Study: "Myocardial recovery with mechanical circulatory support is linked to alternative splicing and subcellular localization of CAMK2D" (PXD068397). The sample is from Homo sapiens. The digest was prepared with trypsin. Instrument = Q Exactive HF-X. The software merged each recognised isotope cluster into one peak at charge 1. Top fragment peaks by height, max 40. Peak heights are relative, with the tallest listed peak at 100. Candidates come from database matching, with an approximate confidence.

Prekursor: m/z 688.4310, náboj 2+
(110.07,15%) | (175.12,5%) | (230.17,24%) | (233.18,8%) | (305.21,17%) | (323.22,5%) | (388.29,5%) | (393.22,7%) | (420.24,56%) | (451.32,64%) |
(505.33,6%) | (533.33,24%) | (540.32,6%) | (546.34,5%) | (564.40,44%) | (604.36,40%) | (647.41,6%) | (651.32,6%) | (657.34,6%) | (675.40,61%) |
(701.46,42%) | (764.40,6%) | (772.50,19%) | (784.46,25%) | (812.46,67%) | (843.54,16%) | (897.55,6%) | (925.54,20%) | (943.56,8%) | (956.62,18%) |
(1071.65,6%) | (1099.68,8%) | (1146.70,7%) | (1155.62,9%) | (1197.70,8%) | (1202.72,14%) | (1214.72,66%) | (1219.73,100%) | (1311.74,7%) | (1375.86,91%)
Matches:
1. (+304.21)-DIAAHIK(+304.21) (99%)
Mods: a TMTpro tag on the N-terminus and a TMTpro tag on K7
Elemental formula: C50[13C]14H108N12[15N]4O16
Precursor mass error: -0.4 ppm
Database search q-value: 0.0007
Protein match: Dynein light chain 1, cytoplasmic (DYNLL1, P63167)
Position in protein: 37-43
Taxon: Homo sapiens
Assignments: {"precursor": 1375.86, "b5": 812.46, "y1": 451.32, "b4": 675.40, "b1": 420.24, "y2": 564.40, "y3": 701.46, "b3": 604.36, "a5": 784.46, "b2": 533.33, "b6": 925.54, "y4": 772.50, "y6": 956.62, "intact tag": 305.21, "y5": 843.54, "immonium H": 110.07, "int(IAAH)": 393.22, "a4": 647.41, "a2": 505.33, "a6": 897.55}